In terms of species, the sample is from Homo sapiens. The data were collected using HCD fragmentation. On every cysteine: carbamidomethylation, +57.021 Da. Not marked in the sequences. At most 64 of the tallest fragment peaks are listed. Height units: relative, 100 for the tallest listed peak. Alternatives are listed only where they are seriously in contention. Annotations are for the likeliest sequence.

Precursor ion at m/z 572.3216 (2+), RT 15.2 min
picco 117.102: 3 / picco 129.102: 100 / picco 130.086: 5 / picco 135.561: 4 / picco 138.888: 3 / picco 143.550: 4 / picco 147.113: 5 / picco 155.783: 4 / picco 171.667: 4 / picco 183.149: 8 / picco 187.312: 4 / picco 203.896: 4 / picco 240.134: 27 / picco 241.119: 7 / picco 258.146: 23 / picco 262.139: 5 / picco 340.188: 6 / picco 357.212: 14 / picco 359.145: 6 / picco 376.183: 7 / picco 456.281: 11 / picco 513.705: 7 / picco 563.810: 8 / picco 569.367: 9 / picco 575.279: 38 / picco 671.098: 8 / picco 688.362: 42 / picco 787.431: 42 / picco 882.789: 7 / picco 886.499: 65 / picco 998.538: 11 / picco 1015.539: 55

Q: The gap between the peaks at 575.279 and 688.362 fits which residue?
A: Gap of 113.083 observed, consistent with residue mass 113.084 for leucine or isoleucine (L/I).

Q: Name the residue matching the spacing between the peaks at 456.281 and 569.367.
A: Measured gap 113.086 versus residue mass 113.084: a match to leucine or isoleucine (L/I).

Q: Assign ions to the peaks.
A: y1-H2O at 129.102 | y1-NH3 at 130.086 | y1 at 147.113 | b2-H2O at 240.134 | b2-NH3 at 241.119 | b2 at 258.146 | y2 at 262.139 | b3-NH3 at 340.188 | b3 at 357.212 | y3 at 376.183 | b4 at 456.281 | prec-NH3^2 at 563.810 | b5 at 569.367 | y5 at 575.279 | y6 at 688.362 | y7 at 787.431 | y8 at 886.499 | y9 at 1015.539

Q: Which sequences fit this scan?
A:
1) KEVVIAQNDK, confident

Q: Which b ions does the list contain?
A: b2, b3, b4 and b5.

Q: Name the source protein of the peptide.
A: Protein transport protein Sec31A (SEC31A, O94979), residues 111 to 120.